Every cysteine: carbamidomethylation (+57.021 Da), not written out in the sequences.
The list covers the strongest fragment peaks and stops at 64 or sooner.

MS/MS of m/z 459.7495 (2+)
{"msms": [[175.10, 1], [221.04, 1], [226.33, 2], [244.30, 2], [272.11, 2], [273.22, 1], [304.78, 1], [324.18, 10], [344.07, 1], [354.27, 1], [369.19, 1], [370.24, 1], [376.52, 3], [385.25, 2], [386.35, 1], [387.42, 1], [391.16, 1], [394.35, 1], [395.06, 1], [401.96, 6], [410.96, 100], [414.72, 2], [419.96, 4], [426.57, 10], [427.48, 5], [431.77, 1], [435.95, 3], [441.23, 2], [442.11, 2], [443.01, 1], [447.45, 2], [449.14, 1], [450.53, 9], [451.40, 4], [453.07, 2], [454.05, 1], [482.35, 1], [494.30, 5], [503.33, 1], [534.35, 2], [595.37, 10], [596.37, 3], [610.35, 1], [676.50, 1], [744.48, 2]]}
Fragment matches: 385.25 -> y3, 595.37 -> y5, 324.18 -> b2, 410.96 -> parent-H3PO4 2+, 450.53 -> parent-H2O 2+, 596.37 -> y5 13C
Ranked matches:
  RS[+79.9663]PLPLR: 0.70
Precursor neutral mass: 917.484 Da

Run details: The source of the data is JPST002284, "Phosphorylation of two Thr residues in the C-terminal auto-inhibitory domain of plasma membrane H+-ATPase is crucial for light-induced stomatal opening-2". The sample originates from Arabidopsis thaliana. Experimental condition: material: guard cell protoplasts; extract: phosphopeptide enrichment (HAMMOC titania). Digestion protease: trypsin. Instrument of acquisition: LTQ Orbitrap. The fragment scans are low resolution (about ±0.5 m/z).